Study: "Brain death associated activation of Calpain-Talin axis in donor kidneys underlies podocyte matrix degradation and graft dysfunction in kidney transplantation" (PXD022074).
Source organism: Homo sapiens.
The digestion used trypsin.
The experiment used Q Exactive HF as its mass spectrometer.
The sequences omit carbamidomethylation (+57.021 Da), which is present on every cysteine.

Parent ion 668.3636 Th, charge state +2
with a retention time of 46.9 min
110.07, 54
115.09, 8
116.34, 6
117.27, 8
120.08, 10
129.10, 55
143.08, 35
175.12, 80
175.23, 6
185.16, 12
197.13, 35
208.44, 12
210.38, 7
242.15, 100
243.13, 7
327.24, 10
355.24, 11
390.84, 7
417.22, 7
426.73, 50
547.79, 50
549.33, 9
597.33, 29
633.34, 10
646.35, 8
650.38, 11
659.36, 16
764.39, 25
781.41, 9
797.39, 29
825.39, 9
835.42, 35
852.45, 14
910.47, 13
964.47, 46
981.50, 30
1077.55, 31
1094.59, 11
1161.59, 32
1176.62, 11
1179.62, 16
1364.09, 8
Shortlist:
1) AAVLEAMTAFRR, probability 99%
Monoisotopic mass: 1334.7129 Da; Intensity explained: 70%; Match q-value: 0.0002; Protein match: Delta-aminolevulinic acid dehydratase (ALAD, P13716); Position in protein: 298-309; Taxon: Homo sapiens; Observed mass: 1334.713 Da
Identified fragments: 115.09 = a2; 120.08 = Imm-F; 143.08 = b2; 175.12 = y1; 242.15 = b3; 243.13 = internal LE; 327.24 = a4; 355.24 = b4; 426.73 = y7++; 547.79 = y9++; 549.33 = y4; 597.33 = y10++; 633.34 = y5-NH3; 650.38 = y5; 659.36 = precursor-H2O++; 764.39 = y6-NH3; 781.41 = y6; 835.42 = y7-NH3; 852.45 = y7; 964.47 = y8-NH3; 981.50 = y8; 1077.55 = y9-NH3; 1094.59 = y9; 1161.59 = b11; 1176.62 = y10-NH3